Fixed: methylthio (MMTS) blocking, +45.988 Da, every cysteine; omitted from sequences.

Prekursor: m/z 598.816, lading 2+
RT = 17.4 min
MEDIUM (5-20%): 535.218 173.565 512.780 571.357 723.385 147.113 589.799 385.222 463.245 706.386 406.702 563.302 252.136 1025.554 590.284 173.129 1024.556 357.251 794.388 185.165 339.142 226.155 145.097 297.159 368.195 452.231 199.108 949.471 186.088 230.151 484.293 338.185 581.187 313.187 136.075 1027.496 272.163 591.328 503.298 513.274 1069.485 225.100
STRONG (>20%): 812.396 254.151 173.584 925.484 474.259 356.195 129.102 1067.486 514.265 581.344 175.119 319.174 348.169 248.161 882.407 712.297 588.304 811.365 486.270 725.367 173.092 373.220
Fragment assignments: y(1) at 147.113, y(2) at 248.161, y(4) at 474.259, y(5) at 588.304, y(6) at 725.367, y(7) at 812.396, y(7)^2+ at 406.702, y(8) at 925.484, y(8)^2+ at 463.245, y(9) at 1024.556, y(9)^2+ at 512.780, y(10)^2+ at 563.302, b(2) at 173.092, b(3) at 272.163, b(7) at 723.385, b(9) at 949.471, y(1)-18 at 129.102, y(2)-18 at 230.151, y(7)-18 at 794.388, b(3)-18 at 254.151, b(6)-18 at 591.328, a(2) at 145.097, int ISH at 338.185, int SHN at 339.142, int ISHN at 452.231, y(9) isotope at 1025.554
Call: ATVISHNPETK (very strong)
PTMs: none | Formula: C51H85N15O18 | Calculated monoisotopic mass: 1195.6197 Da | Matched intensity: 44% | Cleavages seen: 9 of 10 | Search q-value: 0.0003 | Specificity: one end was not made by the enzyme

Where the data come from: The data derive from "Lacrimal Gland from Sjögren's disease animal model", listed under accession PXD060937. The sample originates from Mus musculus. The study compares the lacrimal gland proteome of a mouse model of Sjögren's disease and aqueous-deficient dry eye with wild-type control mice. Lacrimal glands from 38-week-old male NOD-derived NOR/LtJ mice and age- and sex-matched BALB/c controls were analysed by label-free quantitative proteomics. The sample: material: lacrimal gland; strain: NOR/LtJ (NOD-derived); health: Sjögren's disease model (dry eye); time: 38 weeks of age; extract: urea lysate, S-Trap tryptic digest. Enzyme used for proteolysis: trypsin. Acquisition details: instrument Orbitrap Fusion ETD, fragmentation HCD.